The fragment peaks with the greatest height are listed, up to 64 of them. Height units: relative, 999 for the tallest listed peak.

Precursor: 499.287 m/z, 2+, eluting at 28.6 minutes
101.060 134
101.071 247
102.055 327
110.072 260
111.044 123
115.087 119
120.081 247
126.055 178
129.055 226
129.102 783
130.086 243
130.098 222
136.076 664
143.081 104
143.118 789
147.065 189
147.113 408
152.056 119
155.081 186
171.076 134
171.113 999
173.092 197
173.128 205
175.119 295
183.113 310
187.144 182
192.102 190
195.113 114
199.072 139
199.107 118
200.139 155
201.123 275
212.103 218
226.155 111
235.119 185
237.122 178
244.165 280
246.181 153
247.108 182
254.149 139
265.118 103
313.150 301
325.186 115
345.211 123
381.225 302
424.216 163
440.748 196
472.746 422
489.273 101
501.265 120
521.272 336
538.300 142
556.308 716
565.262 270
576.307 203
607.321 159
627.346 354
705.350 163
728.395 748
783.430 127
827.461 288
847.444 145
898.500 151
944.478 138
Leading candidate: VAVTAPNTPK
ID confidence: 0.99
Theoretical neutral mass: 996.5604 Da
Bond coverage: 8 of 9
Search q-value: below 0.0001
What each peak is:
- 129.102: y1-H2O
- 130.086: y1-NH3
- 143.118: a2
- 147.113: y1
- 171.113: b2
- 226.155: y2-H2O
- 244.165: y2
- 313.150: internal PNT
- 345.211: y3
- 440.748: y9-H2O++
- 538.300: y5-H2O
- 556.308: y5
- 627.346: y6
- 728.395: y7
- 827.461: y8
- 898.500: y9

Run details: organism=Drosophila melanogaster. Enzyme: trypsin. Instrument = Q Exactive; fragmentation = HCD.